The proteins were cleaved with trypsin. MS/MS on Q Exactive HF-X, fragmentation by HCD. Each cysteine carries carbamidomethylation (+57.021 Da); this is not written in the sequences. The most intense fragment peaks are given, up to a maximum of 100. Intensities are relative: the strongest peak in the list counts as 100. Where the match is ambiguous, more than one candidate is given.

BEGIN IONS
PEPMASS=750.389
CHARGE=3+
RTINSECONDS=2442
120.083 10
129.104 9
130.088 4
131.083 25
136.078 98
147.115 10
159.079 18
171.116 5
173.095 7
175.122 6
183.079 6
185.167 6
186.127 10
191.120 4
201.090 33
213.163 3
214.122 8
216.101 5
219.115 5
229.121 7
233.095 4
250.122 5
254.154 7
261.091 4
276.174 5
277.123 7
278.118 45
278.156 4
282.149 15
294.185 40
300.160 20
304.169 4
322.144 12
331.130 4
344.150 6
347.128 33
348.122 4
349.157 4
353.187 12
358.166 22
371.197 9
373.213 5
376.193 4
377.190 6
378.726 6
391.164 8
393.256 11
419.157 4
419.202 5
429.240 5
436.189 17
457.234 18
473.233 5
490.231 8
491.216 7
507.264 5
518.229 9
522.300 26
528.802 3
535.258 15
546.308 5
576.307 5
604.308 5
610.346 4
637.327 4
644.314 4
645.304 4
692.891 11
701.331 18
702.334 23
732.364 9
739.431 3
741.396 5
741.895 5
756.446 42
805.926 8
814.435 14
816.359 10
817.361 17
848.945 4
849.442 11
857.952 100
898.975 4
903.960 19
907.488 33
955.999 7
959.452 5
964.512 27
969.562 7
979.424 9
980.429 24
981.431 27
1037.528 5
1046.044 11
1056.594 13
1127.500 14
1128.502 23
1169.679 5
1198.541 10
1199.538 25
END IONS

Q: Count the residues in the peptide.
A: Peptide length = 20 residues.

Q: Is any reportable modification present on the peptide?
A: No.

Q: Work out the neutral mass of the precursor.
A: Result 2248.145 Da; calc: (m/z − 1.00728) × 3.

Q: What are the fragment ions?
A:
147.115	y1 +K
546.308	y4 +RQD
756.446	y6 +PL
378.726	y6^2
969.562	y8 +NV
1056.594	y9 +S
528.802	y9^2
1169.679	y10 +L
692.891	y12^2 +NT
814.435	y14^2 +QD
857.952	y15^2 +S
907.488	y16^2 +V
964.512	y17^2 +N
1046.044	y18^2 +Y
159.079	b2 +SA
322.144	b3 +Y
436.189	b4 +N
535.258	b5 +V
979.424	b9
129.104	y1-18
130.088	y1-17
741.396	y13-18^2
741.895	y13-17^2
805.926	y14-17^2
848.945	y15-18^2
849.442	y15-17^2
898.975	y16-17^2
955.999	y17-17^2
1037.528	y18-17^2
518.229	b5-17
131.083	a2
507.264	a5
186.127	int(NV-28)
214.122	int(NV)
216.101	int(SQ)
250.122	int(YN-28)
278.118	int(YN)
331.130	int(SQD)
349.157	int(AYN)
377.190	int(YNV)
136.078	immonium Y

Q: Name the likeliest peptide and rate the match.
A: SAYNVSQDNTLSNVPLRQDK 0.99
Likely interfering peptide: EAVAFYDGPNEER, 2+, precursor 748.85. Ions: y1 175.122, b2 201.090, b3 300.160, y2 304.169, b4 371.197, y5 644.314, y6 701.331, y7 816.359